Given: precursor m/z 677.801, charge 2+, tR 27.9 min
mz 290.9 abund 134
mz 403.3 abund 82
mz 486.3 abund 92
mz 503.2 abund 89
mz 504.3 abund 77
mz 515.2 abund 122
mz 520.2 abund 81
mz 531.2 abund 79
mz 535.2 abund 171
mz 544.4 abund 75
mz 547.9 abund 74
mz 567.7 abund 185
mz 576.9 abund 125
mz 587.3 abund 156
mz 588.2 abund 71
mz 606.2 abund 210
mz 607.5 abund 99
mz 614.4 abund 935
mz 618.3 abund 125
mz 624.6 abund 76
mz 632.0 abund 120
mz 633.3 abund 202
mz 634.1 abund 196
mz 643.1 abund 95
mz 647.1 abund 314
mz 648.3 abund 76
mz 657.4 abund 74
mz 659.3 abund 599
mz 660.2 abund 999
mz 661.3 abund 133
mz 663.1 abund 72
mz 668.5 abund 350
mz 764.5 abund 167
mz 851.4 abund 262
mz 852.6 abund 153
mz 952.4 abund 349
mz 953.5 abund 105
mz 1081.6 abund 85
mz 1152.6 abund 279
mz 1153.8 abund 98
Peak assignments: 535.2 is y5, 606.2 is y6 +A, 764.5 is y8 +SA, 851.4 is y9 +S, 952.4 is y10 +T, 1081.6 is y11 +E, 1152.6 is y12 +A, 576.9 is y12^2, 403.3 is b4, 567.7 is y12-H2O^2, 618.3 is y13-H2O^2, 486.3 is b5-H2O, 660.2 is b7-H2O or y7-NH3, 668.5 is precursor-H2O^2, 953.5 is y10+i
Putative IDs:
  TTAETSSAAEDGSK (confidence 99%)
Modifications: none
Calculated monoisotopic mass: 1353.5896 Da
Explained intensity: 46%
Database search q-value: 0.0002
Source protein: Methyl-accepting chemotaxis protein DifA (difA, Q1CXR0)
Location: 181-194
Residues whose order the peaks leave open: S7-A8, E10-K14

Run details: The sample derives from Myxococcus xanthus DK 1622. Sample details: strain: DK1622; material: colony cells from interaction zone; medium: CTT agar (1.5%); pairing: wild type with wild type (non-boundary); genotype: wild type. Digested with trypsin. MS/MS on LTQ Orbitrap Velos, fragmentation by CID. Fragment tolerance: 0.5 m/z.